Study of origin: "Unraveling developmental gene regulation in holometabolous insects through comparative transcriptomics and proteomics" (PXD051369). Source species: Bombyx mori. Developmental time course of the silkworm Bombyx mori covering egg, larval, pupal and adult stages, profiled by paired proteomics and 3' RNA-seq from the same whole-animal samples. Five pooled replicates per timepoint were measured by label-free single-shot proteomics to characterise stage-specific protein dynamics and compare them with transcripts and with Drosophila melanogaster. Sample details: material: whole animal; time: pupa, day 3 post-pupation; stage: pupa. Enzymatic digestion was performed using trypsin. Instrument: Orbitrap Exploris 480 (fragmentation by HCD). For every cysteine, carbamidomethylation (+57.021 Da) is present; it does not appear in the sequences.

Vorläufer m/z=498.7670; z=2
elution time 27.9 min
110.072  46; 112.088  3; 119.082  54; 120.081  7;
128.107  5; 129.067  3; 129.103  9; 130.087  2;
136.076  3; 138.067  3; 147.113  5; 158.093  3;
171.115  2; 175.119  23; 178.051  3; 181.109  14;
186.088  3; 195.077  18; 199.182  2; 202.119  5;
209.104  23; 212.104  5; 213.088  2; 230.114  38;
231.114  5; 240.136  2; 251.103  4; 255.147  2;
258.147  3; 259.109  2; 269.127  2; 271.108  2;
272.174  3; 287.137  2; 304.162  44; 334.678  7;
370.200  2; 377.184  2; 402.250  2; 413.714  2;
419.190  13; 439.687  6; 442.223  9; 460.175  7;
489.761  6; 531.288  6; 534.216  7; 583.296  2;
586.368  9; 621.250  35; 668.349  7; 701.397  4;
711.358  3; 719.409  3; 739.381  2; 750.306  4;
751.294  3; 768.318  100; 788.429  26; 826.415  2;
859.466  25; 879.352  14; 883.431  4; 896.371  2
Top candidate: HASDVQALR
Confidence in the match: 0.99
Next best: none
Calculated monoisotopic mass: 995.5148 Da
Precursor mass error: +4.6 ppm
Intensity explained: 27%
Bond coverage: 5 of 8
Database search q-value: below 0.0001
Protein: Exportin-2 (A0A8R2ANK0)
Location: 199-207
Species: Bombyx mori
Observed mass: 995.519 Da
Order not shown by the fragments: V5-L8
Labelled peaks:
110.072  46 immonium H; 112.088  3 immonium R-NH3; 119.082  54 none; 120.081  7 none;
128.107  5 none; 129.067  3 none; 129.103  9 none; 130.087  2 none;
136.076  3 none; 138.067  3 none; 147.113  5 none; 158.093  3 y1-NH3;
171.115  2 none; 175.119  23 y1; 178.051  3 none; 181.109  14 a2;
186.088  3 none; 195.077  18 none; 199.182  2 none; 202.119  5 none;
209.104  23 b2; 212.104  5 none; 213.088  2 none; 230.114  38 none;
231.114  5 none; 240.136  2 none; 251.103  4 none; 255.147  2 none;
258.147  3 none; 259.109  2 none; 269.127  2 none; 271.108  2 none;
272.174  3 none; 287.137  2 none; 304.162  44 none; 334.678  7 none;
370.200  2 none; 377.184  2 none; 402.250  2 none; 413.714  2 none;
419.190  13 none; 439.687  6 none; 442.223  9 none; 460.175  7 none;
489.761  6 parent-H2O++; 531.288  6 none; 534.216  7 none; 583.296  2 none;
586.368  9 y5; 621.250  35 none; 668.349  7 none; 701.397  4 y6;
711.358  3 none; 719.409  3 none; 739.381  2 none; 750.306  4 none;
751.294  3 none; 768.318  100 none; 788.429  26 y7; 826.415  2 none;
859.466  25 y8; 879.352  14 none; 883.431  4 none; 896.371  2 none